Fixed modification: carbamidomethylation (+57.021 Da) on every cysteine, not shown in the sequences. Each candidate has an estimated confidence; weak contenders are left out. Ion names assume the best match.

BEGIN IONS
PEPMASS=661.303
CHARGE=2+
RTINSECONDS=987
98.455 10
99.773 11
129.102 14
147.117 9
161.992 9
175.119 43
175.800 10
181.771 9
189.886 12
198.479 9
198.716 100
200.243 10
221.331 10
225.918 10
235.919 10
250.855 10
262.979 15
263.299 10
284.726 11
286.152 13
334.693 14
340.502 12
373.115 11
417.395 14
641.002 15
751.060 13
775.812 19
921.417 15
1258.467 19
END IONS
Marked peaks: y1 +R 175.12, y8 921.42, b2 +ER 286.15
Assignment: ERDSELSNSER, 0.90
Elemental formula: C50H84N18O24
Bonds covered: 3 of 10
Protein match: Calcium-binding protein 39-like (G4VB16)
Taxon: Schistosoma mansoni
Order not fixed by the main ion series: E1-R2, S4-E10

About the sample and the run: Sample species: Schistosoma mansoni. Recorded for this sample: material: esophageal fragment; time: adult, 45 days after mouse infection. Proteins were digested with trypsin.